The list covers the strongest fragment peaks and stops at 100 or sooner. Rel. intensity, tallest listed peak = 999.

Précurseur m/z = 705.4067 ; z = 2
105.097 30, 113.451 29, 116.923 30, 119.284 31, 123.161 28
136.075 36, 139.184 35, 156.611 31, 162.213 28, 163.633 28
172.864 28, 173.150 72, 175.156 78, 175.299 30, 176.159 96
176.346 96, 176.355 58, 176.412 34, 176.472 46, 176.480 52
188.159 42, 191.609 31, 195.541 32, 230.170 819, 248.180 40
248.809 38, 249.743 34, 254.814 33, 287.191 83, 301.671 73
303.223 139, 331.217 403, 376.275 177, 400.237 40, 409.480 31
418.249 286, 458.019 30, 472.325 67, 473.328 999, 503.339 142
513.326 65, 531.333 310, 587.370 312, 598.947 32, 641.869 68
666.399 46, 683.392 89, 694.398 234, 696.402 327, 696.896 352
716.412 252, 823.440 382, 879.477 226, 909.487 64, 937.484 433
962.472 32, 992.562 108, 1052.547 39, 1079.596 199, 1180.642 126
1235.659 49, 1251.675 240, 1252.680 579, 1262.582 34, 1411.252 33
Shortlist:
1. [+229.1629]-TSLYENPK[+229.1629] - firm
Chemical formula: C58[13C]8H106N12[15N]2O19; Precursor mass error: +1.5 ppm; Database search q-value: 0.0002; Order not shown by the fragments: none
Explained peaks: 376.275 (y1), 473.328 (y2), 587.370 (y3), 716.412 (y4), 879.477 (y5), 992.562 (y6), 1079.596 (y7), 331.217 (b1), 418.249 (b2), 531.333 (b3), 694.398 (b4), 823.440 (b5), 937.484 (b6), 400.237 (b2-H2O), 513.326 (b3-H2O), 303.223 (a1), 503.339 (a3), 666.399 (a4), 909.487 (a6), 696.402 (parent-H2O++), 696.896 (parent-NH3++), 136.075 (immonium Y), 230.170 (tag ion)

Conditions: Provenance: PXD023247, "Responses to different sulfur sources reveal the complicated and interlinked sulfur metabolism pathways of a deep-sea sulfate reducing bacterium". Sample from Oceanidesulfovibrio marinus. Sample conditions: run type: fraction series; strain: CS1; material: cells. The peptides come from proteins digested with trypsin. Recorded with HCD fragmentation (instrument: Q Exactive Plus).